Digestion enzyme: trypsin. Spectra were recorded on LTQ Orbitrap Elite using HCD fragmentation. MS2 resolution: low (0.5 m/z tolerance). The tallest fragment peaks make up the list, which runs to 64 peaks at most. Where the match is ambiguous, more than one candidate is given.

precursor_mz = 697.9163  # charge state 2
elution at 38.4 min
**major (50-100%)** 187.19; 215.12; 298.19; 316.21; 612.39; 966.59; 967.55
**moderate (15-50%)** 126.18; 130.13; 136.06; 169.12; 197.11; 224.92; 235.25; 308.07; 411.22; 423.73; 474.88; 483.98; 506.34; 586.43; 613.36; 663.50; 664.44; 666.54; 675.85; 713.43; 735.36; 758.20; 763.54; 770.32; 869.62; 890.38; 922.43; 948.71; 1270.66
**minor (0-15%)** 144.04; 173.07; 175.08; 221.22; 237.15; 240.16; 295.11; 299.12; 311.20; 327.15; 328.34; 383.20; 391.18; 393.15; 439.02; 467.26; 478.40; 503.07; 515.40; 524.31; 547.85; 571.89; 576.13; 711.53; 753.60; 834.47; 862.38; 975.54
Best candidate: TITLPVGTPPITGK
Est. probability: 99%
Next best: nothing close
Modified residues: none
Molecular formula: C64H111N15O19
Bond coverage: 8 of 13
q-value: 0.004
Observed mass: 1393.818 Da
Order not fixed by the main ion series: T1-I2, P10-K14
Fragment annotation:
  515.40 y5+
  612.39 y6+
  713.43 y7+
  770.32 y8+
  869.62 y9+
  966.59 y10+
  483.98 y10++
  215.12 b2+
  316.21 b3+
  130.13 y1-NH3+
  197.11 b2-H2O+
  298.19 b3-H2O+
  411.22 b4-H2O+
  664.44 b7-H2O+
  187.19 a2+
  613.36 y6+ isotope
  967.55 y10+ isotope